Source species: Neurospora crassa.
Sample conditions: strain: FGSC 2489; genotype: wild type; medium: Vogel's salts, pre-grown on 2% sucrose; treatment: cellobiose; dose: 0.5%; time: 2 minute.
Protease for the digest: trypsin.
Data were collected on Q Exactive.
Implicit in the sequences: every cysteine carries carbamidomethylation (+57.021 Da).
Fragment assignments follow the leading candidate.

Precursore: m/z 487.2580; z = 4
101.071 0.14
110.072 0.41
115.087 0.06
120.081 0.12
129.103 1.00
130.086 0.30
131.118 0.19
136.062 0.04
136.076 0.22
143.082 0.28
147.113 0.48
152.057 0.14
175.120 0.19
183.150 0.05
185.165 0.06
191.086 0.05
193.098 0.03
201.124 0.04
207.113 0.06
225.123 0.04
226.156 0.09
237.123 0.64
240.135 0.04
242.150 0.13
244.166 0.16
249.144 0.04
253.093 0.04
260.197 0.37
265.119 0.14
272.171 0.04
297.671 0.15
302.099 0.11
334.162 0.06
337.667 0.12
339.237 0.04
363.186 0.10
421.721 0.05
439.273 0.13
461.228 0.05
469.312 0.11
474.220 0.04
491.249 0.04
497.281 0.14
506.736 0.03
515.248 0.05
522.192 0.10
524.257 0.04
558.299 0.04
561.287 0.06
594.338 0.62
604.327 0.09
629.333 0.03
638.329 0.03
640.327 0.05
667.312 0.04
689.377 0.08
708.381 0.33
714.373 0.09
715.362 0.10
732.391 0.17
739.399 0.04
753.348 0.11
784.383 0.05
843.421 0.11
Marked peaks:
129.103: y1-H2O
147.113: y1
110.072: immonium H
260.197: y2
130.086: y1-NH3
101.071: immonium Q
120.081: b2-H2O(2+)
302.099: int. ADD
689.377: y6
561.287: y5
334.162: b6(2+)
515.248: b10-H2O(2+)
640.327: int. PLKADD
524.257: b10(2+)
667.312: b6
339.237: int. PLK
240.135: b2-NH3
Best hit: KQGTHDVHGSPLKADDIK (90%)
Calculated monoisotopic mass: 1945.0017 Da; Mass error: +0.6 ppm; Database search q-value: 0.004; Protein match: Transketolase (NCU01328, F5HDV2); Species: Neurospora crassa; Measured neutral mass: 1945.003 Da; Residues whose order the peaks leave open: K1-D6, V7-S10, P11-L12, A14-D16